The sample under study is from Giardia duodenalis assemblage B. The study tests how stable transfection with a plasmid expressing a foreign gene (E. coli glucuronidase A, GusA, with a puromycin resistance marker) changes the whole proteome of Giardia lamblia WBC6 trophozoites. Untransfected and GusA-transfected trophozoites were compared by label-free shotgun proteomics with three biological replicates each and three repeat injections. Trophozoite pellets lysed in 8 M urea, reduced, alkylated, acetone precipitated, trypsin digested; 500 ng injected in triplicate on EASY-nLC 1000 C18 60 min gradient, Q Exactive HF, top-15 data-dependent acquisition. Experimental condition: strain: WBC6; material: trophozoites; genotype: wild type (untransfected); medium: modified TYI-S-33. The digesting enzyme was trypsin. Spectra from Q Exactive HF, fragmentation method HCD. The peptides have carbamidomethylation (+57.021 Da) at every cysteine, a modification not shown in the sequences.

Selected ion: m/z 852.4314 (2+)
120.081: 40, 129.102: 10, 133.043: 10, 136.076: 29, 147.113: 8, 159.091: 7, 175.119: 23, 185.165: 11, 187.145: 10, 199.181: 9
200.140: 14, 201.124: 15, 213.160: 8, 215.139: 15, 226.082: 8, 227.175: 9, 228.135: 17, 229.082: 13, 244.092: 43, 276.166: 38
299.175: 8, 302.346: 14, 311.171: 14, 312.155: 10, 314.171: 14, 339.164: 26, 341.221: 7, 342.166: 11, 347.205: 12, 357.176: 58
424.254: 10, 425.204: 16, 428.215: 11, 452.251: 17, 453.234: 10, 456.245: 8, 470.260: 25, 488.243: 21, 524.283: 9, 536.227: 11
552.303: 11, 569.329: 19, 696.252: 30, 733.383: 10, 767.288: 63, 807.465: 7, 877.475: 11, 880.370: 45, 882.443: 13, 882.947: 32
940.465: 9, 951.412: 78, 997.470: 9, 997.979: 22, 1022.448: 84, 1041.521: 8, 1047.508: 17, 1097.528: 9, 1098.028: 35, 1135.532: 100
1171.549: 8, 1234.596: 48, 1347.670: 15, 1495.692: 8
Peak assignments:
immonium C(cam)	133.043
y1	175.119
internal LV-CO	185.165
internal LL-CO	199.181
internal NL-CO	200.140
internal LV	213.160
b2-H2O	226.082
internal LL	227.175
internal NL	228.135
b2	244.092
b3-H2O	339.164
b3	357.176
b4-H2O	452.251
b4-NH3	453.234
b4	470.260
y4	536.227
b5-NH3	552.303
b5	569.329
y5	696.252
y6	767.288
b8-NH3	807.465
y7	880.370
y8	951.412
y9	1022.448
y10	1135.532
y11	1234.596
y12	1347.670
Plausible peptides: {"ENLLVLAAIACSNCR": "high, 99%"}
Modifications: only the fixed ones | Bonds covered: 11 of 14 | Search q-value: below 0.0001 | Residues whose order the peaks leave open: E1-N2, S12-C14